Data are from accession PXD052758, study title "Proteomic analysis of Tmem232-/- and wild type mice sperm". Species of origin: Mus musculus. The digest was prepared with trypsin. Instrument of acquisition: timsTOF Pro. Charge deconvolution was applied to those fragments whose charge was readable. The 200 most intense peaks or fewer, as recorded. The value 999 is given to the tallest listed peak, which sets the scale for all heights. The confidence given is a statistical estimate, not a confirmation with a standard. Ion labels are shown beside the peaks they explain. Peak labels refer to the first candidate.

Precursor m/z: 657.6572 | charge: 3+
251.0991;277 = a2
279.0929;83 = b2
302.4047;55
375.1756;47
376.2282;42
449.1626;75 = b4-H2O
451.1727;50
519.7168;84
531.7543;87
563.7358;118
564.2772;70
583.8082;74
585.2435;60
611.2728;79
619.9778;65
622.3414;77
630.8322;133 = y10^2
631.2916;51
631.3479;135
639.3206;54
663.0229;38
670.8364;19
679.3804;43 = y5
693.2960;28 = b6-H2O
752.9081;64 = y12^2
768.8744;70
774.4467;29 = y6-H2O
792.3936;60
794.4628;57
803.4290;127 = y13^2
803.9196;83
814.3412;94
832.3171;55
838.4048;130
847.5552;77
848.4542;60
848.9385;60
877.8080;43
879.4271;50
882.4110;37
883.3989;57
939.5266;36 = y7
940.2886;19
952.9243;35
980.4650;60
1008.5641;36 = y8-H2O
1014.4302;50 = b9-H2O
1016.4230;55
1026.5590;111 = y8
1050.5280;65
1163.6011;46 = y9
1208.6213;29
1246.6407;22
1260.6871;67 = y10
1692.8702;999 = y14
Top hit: DYSTMLPHSFLEYVIR
Posterior probability: 0.99
Modified residues: none; Chemical formula: C91H135N21O26S; Backbone bonds with an ion: 8 of 15; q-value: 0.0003; Protein match: Fibrous sheath-interacting protein 2 (Fsip2, A2ARZ3); Residues: 4144-4159; Protein's organism: Mus musculus; Order taken from the database: D1-Y2, M5-L6, F10-L11, E12-R16